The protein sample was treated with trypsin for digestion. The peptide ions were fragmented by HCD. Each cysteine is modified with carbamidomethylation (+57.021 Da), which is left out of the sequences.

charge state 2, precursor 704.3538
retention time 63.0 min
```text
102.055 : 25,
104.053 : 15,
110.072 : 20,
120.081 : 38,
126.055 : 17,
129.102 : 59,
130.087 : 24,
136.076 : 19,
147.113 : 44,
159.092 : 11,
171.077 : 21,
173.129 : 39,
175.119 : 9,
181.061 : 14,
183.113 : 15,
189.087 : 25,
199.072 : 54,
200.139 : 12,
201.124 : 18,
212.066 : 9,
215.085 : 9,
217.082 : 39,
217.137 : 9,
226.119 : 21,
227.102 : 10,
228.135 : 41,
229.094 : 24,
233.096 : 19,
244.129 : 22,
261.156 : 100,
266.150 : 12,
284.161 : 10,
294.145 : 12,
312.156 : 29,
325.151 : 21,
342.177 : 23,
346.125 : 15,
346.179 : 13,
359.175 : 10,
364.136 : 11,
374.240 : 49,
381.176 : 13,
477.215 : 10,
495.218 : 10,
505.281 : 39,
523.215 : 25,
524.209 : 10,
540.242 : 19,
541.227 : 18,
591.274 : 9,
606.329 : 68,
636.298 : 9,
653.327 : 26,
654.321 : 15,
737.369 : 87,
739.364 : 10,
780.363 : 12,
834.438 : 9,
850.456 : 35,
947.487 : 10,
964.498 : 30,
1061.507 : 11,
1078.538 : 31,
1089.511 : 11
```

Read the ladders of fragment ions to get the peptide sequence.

The precursor at m/z 704.3538 with charge 2+ has a neutral mass of 1406.693 Da.

y fragments, read from the C-terminus, starting with one water and one proton (19.018):
y1 147.113: +128.095 = K
y2 261.156: +114.043 = N
y3 374.240: +113.084 = L/I
y4 505.281: +131.041 = M
y5 606.329: +101.048 = T
y6 737.369: +131.040 = M
y7 850.456: +113.087 = L/I
y8 964.498: +114.042 = N
y9 1078.538: +114.040 = N
Difference between MH+ and the last y ion: 329.16 = an open gap

These singly charged ions give only part of the sequence: (329.16 Da)NNLMTMLNK. Any L could be I.

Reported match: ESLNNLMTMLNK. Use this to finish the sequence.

The gap of 329.16 is ESL, calculated 329.159.
The peptide's calculated mass is 1406.690 Da.

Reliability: 0.99
Annotated peaks: 147.113 = y1, 261.156 = y2, 374.240 = y3, 505.281 = y4, 606.329 = y5, 737.369 = y6, 850.456 = y7, 964.498 = y8, 1078.538 = y9, 217.082 = b2, 129.102 = y1-H2O, 130.087 = y1-NH3, 244.129 = y2-NH3, 1061.507 = y9-NH3, 199.072 = b2-H2O, 312.156 = b3-H2O, 540.242 = b5-H2O, 541.227 = b5-NH3, 653.327 = b6-H2O, 102.055 = a1, 189.087 = a2, 173.129 = internal-SL-CO, 183.113 = internal-SL-H2O, 200.139 = internal-LN-CO, 201.124 = internal-SL, 215.085 = internal-MT-H2O, 228.135 = internal-LN, 229.094 = internal-NN, 233.096 = internal-MT, 342.177 = internal-LNN, 346.125 = internal-MTM-H2O, 346.179 = internal-LMT, 359.175 = internal-NLM, 364.136 = internal-MTM, 104.053 = M immonium